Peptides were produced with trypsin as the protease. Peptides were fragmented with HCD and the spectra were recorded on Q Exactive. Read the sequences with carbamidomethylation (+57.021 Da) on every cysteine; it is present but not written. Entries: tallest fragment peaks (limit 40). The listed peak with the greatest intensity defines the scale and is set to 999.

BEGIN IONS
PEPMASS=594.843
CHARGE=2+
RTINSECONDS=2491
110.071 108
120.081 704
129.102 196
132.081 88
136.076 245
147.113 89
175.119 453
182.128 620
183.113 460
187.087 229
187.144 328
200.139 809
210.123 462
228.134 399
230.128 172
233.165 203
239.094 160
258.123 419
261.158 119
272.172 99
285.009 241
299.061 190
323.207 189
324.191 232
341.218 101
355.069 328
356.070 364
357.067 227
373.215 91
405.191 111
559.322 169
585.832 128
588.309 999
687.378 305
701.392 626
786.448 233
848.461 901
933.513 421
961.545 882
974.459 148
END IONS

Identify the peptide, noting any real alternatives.
QVIFLGQVER
Estimated confidence: almost certain

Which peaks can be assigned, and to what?
175.119 y1
588.309 y5
701.392 y6
848.461 y7
961.545 y8
228.134 b2
341.218 b3
786.448 b7
210.123 b2-H2O
323.207 b3-H2O
324.191 b3-NH3
200.139 a2
585.832 p-H2O++
233.165 internal IF-CO
261.158 internal IF
120.081 Imm-F

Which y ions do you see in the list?
y1, y5, y6, y7 and y8.

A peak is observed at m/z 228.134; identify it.
At m/z 228.134 the ion is b2, which denotes the first 2 residues (QV), charge 1+.

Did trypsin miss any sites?
The peptide contains none.